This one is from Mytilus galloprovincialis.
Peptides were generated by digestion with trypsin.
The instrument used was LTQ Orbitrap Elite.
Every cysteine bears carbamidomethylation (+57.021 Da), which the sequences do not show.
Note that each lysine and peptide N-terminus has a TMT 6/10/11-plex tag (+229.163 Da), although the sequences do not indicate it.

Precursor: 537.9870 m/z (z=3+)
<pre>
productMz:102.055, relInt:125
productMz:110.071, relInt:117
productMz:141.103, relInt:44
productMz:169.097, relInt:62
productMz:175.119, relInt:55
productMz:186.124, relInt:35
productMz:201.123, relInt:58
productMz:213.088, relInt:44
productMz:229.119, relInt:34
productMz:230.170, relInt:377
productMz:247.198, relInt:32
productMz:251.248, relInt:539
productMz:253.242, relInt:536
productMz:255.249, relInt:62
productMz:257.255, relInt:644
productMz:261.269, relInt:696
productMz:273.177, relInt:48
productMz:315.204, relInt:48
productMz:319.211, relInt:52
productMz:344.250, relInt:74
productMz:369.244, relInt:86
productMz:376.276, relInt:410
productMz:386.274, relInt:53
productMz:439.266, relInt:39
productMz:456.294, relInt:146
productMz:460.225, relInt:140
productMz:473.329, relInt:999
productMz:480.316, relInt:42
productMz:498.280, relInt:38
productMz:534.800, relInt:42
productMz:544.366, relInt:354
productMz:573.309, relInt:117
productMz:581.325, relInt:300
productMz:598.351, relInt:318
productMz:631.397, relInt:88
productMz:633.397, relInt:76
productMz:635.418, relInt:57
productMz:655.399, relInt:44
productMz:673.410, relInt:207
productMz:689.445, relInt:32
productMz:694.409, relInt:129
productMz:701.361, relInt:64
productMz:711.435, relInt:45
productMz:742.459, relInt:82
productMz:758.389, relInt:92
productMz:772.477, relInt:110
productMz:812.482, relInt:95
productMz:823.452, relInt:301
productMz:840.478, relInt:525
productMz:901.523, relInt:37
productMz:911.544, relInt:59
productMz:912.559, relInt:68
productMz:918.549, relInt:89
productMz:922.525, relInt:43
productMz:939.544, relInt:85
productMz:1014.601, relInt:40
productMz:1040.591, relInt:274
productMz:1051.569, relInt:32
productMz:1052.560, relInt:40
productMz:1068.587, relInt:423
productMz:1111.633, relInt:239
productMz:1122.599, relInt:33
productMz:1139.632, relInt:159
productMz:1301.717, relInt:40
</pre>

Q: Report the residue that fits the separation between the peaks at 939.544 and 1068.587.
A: It works out to 129.043, which fits glutamate (E) (residue mass 129.043).

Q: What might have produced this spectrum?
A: RPDIEVEAPK
Estimated probability: 99%

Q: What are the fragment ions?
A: 102.055 = imm(E), 141.103 = int AP-CO, 169.097 = int AP, 201.123 = int DI-CO, 213.088 = int PD, 229.119 = int DI, 230.170 = cleaved tag, 376.276 = y(1), 386.274 = b(1), 473.329 = y(2), 534.800 = b(7)^2, 544.366 = y(3), 581.325 = b(3)-NH3, 598.351 = b(3), 655.399 = y(4)-H2O, 673.410 = y(4), 694.409 = b(4)-NH3, 711.435 = b(4), 772.477 = y(5), 812.482 = a(5), 823.452 = b(5)-NH3, 840.478 = b(5), 901.523 = y(6), 922.525 = b(6)-NH3, 939.544 = b(6), 1014.601 = y(7), 1040.591 = a(7), 1051.569 = b(7)-NH3, 1068.587 = b(7), 1111.633 = y(8)-H2O, 1122.599 = b(8)-NH3, 1139.632 = b(8)

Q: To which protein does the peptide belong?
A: Transglutaminase 1 (MGAL_10B082882, A0A8B6EMR0), residues 783 to 792 (shared; other genes: 2).

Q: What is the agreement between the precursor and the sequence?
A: Calculation gives m/z 537.9872, hence an error of -0.4 ppm.

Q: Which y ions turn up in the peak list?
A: y1, y2, y3, y4, y5, y6 and y7.

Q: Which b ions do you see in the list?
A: b1, b3, b4, b5, b6, b7 and b8.